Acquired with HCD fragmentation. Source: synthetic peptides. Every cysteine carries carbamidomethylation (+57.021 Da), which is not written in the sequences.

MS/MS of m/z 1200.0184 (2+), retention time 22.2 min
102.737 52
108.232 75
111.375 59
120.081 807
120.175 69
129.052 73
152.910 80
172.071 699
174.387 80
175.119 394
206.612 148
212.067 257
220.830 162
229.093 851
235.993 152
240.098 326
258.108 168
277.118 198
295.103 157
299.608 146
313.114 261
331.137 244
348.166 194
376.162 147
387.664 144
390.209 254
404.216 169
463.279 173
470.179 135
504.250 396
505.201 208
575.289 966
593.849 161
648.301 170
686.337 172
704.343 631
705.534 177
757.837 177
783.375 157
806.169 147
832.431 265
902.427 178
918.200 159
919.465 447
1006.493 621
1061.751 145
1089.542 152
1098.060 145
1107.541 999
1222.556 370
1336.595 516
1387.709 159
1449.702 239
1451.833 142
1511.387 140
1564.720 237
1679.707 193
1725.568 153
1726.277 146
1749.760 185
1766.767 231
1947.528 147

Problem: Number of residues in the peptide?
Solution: Residues: 22.

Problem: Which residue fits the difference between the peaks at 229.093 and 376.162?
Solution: The separation is 147.069, consistent with phenylalanine (F) at residue mass 147.068.

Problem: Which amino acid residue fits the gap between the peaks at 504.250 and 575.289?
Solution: It works out to 71.039, which fits alanine (A) (residue mass 71.037).

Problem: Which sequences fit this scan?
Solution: NGGFEQSDDLNDTSSKEANSQR
Probability correct: 99%

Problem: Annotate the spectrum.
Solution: y10 (1107.54), y5 (575.29), b3 (229.09), imm F (120.08), b2 (172.07), y6 (704.34), y9 (1006.49), y12 (1336.60), y8 (919.47), y4 (504.25), y1 (175.12), y11 (1222.56), internal EQ-H2O (240.10), y7 (832.43), b3-NH3 (212.07), y3 (390.21), y13 (1449.70), y14 (1564.72), y16 (1766.77), b5 (505.20), internal FE (277.12), a4 (348.17), y16-NH3 (1749.76), y8-NH3 (902.43), internal TSSK (404.22), internal EQ (258.11), y10-H2O (1089.54), b4 (376.16)

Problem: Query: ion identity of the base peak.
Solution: That's y10 at m/z 1107.541, in other words the last 10 residues (TSSKEANSQR), charge 1+.

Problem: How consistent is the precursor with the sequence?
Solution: The calculated m/z is 1200.0207, so the error is -1.9 ppm.

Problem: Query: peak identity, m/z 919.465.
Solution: m/z 919.465 is identified as y8, representing the last 8 residues (SKEANSQR), charge 1+.